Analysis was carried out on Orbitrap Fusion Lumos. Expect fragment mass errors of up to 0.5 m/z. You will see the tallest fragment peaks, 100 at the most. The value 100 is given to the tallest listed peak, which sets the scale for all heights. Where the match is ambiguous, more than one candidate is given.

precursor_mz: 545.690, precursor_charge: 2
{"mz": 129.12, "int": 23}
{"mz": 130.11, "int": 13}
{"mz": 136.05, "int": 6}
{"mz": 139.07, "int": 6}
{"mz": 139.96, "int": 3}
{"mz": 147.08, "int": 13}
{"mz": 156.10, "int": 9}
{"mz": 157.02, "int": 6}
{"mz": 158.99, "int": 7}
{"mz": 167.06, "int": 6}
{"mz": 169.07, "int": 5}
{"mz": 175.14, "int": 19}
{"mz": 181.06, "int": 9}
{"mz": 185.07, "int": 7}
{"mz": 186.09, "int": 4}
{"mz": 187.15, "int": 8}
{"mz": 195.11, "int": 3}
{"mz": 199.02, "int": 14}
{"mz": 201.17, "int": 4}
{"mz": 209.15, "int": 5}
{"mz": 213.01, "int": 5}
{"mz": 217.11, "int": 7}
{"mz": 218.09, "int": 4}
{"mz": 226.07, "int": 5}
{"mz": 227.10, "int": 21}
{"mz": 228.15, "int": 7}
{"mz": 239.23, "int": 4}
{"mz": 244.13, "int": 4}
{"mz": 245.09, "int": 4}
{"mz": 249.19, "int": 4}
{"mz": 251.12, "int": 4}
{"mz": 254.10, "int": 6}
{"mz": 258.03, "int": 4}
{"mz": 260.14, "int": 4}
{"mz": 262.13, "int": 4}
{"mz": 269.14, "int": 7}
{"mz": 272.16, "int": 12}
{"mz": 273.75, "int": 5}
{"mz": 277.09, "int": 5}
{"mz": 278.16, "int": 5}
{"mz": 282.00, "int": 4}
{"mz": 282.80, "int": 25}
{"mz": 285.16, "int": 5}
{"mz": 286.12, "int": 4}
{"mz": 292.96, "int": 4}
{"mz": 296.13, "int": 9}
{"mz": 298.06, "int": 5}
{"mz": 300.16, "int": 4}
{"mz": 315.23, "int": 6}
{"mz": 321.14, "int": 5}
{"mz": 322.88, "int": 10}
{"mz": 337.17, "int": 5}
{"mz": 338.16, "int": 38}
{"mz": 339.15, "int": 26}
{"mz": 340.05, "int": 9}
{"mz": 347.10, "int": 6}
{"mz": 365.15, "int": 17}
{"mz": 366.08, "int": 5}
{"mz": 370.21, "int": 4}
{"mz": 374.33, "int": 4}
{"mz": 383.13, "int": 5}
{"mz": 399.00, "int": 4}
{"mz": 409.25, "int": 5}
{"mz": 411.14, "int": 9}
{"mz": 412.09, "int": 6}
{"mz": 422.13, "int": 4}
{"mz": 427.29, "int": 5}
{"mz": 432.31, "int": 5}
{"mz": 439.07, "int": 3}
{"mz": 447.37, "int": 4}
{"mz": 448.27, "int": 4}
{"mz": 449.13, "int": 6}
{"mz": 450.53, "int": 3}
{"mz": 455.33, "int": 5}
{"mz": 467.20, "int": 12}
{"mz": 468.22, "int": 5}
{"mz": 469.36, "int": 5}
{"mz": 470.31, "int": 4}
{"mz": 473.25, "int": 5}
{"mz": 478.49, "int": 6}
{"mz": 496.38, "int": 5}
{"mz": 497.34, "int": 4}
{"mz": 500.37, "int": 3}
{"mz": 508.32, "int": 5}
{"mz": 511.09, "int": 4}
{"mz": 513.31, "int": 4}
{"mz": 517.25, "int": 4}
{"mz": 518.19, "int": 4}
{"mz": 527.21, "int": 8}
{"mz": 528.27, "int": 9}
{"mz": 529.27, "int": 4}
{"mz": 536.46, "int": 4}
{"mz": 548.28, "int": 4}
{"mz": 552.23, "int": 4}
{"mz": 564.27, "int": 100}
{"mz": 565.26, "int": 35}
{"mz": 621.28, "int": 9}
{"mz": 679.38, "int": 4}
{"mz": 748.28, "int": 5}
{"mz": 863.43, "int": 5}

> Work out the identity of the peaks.
136.05 = imm(Y); 175.14 = y1; 217.11 = a2; 227.10 = b2-H2O; 245.09 = b2; 282.80 = y4^2; 321.14 = y2-NH3; 338.16 = y2; 467.20 = y3; 468.22 = y3 M+1; 527.21 = b4; 564.27 = y4; 565.26 = y4 M+1; 679.38 = y5; 748.28 = y6-H3PO4; 863.43 = y7-H3PO4

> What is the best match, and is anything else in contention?
EDS(+79.97)DPEYR
Conf.: 0.99
Runners-up: none

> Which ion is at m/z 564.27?
m/z 564.27 is assigned as y4, that is, the last 4 residues (PEYR), charge 1+.